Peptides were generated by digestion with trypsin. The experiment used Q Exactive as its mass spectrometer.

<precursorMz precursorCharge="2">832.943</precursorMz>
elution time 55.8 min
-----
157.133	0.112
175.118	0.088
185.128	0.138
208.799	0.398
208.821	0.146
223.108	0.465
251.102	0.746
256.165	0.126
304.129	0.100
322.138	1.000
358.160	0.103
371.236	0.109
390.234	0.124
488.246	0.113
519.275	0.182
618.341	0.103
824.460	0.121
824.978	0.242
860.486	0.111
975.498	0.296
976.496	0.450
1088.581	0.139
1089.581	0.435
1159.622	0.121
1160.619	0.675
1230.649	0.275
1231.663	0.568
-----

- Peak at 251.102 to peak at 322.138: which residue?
  The distance between the peaks is 71.036, which fits the residue mass of alanine (A), 71.037.

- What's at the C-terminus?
  Lysine, written K.

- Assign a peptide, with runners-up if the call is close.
  - SYALAALDELVESGVK [99%]

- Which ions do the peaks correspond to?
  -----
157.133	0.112 internal AL-CO
175.118	0.088 ?
185.128	0.138 internal AL
208.799	0.398 ?
208.821	0.146 ?
223.108	0.465 a2
251.102	0.746 b2
256.165	0.126 internal ALA
304.129	0.100 b3-H2O
322.138	1.000 b3
358.160	0.103 internal LDE
371.236	0.109 ?
390.234	0.124 y4
488.246	0.113 y9++
519.275	0.182 y5
618.341	0.103 y6
824.460	0.121 ?
824.978	0.242 ?
860.486	0.111 ?
975.498	0.296 y9
976.496	0.450 ?
1088.581	0.139 y10
1089.581	0.435 ?
1159.622	0.121 y11
1160.619	0.675 ?
1230.649	0.275 y12
1231.663	0.568 ?
-----

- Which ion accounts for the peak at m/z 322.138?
  The ion b3 accounts for m/z 322.138: the first 3 residues (SYA), charge 1+.